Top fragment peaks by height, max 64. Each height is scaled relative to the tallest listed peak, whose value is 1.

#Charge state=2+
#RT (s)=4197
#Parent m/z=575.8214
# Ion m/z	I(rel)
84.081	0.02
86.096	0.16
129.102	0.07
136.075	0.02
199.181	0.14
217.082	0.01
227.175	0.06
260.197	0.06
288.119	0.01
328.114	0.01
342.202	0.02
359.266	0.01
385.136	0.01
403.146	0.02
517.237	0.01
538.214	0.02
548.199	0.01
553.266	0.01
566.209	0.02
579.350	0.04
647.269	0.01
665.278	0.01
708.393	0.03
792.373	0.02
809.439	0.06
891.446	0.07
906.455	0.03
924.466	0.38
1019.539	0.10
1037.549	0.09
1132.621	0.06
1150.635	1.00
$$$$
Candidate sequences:
* LLDTEGYVKI (almost certain, 99%)
Precursor mass error: +0.1 ppm
Protein match: Serine/threonine-protein kinase N1 (PKN1, Q16512)
Protein's organism: Homo sapiens
Order not shown by the fragments: G6-Y7
Explained peaks: 260.197 y2, 359.266 y3, 579.350 y5, 708.393 y6, 809.439 y7, 924.466 y8, 1037.549 y9, 227.175 b2, 342.202 b3, 792.373 b7, 891.446 b8, 1019.539 b9, 906.455 y8-H2O, 199.181 a2, 1150.635 parent, 217.082 int. DT, 288.119 int. TEG, 403.146 int. DTEG, 84.081 immonium K-NH3, 86.096 immonium L/I, 136.075 immonium Y

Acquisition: Sample organism: Homo sapiens. Conditions of this sample: run type: fraction series; strain: SK-N-MC expressing HLA-A*02:01; material: cells; health: Ewing sarcoma; treatment: untreated; extract: HLA class I peptides (bb7.2 immunoprecipitation); fraction: 3. Undigested sample; no protease applied. Spectra from Orbitrap Fusion.